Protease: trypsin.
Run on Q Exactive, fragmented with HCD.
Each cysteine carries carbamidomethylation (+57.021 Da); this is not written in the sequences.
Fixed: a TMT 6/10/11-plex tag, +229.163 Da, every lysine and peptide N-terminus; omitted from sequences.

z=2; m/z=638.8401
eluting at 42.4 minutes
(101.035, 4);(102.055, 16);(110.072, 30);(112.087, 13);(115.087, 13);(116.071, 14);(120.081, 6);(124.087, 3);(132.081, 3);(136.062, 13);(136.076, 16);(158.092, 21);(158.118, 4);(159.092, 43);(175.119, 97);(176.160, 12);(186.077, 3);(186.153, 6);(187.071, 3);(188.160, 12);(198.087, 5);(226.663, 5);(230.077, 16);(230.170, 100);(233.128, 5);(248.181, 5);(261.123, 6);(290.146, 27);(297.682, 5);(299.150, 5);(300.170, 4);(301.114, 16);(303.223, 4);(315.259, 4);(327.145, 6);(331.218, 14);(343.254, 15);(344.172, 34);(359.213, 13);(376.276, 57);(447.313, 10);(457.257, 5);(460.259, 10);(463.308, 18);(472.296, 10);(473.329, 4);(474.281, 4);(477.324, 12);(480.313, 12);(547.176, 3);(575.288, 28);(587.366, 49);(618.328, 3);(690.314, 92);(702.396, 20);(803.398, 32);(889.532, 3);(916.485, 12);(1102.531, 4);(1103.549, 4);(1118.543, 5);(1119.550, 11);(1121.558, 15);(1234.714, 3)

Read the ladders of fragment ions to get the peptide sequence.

The precursor m/z of 638.8401 at charge 2+ translates to a neutral mass of 1275.666 Da.

From the C-terminus, the y series, with water plus one proton (19.018) as its origin:
y1 175.119: +156.101 = R
y3 474.281: +299.162 = a gap that fits L/I + W (order open)
y4 587.366: +113.085 = L/I
y5 702.396: +115.030 = D
MH+ exceeds the last y ion by 574.28, corresponding to an unread stretch

b series, N-terminal end first, starting from the mass of a proton (1.007):
b1 331.218: +330.211 = T with the terminal +229.16
b2 460.259: +129.041 = E
b3 575.288: +115.029 = D
b4 690.314: +115.026 = D
b5 803.398: +113.084 = L/I
b6 916.485: +113.087 = L/I
What remains between the final b ion and the whole peptide (MH+, less water)? 342.18 = a gap that fits R + W (order open)

Joining the ladders at b 916.485 and y 175.119: 186.08 = W

Matched to TEDDIIWR, 1275.666 Da calc. These steps cannot tell L from I.

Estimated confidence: 99%
Peak annotations:
* 102.055 = imm(E)
* 112.087 = imm(R-NH3)
* 158.092 = y1-NH3+
* 159.092 = imm(W)
* 175.119 = y1+
* 230.170 = cleaved tag
* 300.170 = internal IW
* 303.223 = a1+
* 331.218 = b1+
* 344.172 = y2-NH3+
* 457.257 = y3-NH3+
* 460.259 = b2+
* 474.281 = y3+
* 575.288 = b3+
* 587.366 = y4+
* 690.314 = b4+
* 702.396 = y5+
* 803.398 = b5+
* 916.485 = b6+